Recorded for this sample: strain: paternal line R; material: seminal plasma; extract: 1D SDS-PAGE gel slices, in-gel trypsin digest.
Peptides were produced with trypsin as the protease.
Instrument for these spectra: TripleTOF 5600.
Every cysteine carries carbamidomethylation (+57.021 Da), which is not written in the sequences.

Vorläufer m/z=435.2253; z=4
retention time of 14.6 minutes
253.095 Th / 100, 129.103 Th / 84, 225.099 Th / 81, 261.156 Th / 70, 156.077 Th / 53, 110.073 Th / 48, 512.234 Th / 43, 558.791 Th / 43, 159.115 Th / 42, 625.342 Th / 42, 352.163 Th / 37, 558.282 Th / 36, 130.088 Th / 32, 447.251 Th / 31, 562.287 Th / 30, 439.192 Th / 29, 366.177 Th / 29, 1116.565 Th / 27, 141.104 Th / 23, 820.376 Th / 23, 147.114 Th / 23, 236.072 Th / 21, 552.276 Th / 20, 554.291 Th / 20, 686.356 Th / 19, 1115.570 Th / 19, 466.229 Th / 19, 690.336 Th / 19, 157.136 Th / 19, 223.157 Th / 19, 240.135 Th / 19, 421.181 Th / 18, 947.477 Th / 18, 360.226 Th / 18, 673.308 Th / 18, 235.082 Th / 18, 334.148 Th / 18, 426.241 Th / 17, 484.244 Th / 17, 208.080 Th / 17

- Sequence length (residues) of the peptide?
  The peptide has 17 residues.

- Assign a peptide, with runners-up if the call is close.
  ASVDHIPAKEQDSVGGK 99%

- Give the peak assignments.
  129.10  y1-H2O
261.16  y3
110.07  H immonium
352.16  int. VDH
558.28  y11++
130.09  y1-NH3
447.25  y5
562.29  y6
439.19  int. SVDH
366.18  int. DHI
147.11  y1
554.29  int. PAKEQ
1115.57  y11
690.34  y7
240.14  b3-H2O
947.48  y9
360.23  y4
673.31  y7-NH3

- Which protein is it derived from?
  Uncharacterized protein (U3KPB9), residues 858 to 874.